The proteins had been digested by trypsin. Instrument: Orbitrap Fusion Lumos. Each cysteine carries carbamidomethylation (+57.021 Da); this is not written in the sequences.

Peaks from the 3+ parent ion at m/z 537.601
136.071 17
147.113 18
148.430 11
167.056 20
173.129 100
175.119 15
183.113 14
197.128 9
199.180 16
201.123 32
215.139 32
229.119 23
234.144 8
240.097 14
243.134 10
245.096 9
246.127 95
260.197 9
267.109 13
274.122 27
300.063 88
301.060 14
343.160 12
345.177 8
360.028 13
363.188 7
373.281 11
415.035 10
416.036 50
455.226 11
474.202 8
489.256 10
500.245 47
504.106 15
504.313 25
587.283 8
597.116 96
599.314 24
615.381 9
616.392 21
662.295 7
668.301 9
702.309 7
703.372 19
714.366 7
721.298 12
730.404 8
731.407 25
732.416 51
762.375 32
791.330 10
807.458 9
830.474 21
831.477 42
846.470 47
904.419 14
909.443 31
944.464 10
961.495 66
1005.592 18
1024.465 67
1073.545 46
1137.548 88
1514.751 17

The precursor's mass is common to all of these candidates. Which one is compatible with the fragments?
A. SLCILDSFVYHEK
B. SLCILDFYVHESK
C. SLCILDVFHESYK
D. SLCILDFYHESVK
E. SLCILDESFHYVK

The answer is B.

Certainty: 99%
Peak identities:
173.129 a_2
1137.548 y_9
1024.465 y_8
500.245 y_4
201.123 b_2
762.375 y_6
909.443 y_7
599.314 y_5
147.113 y_1
183.113 b_2-H2O
455.226 y_7++
234.144 y_2
345.177 y_3-H2O
363.188 y_3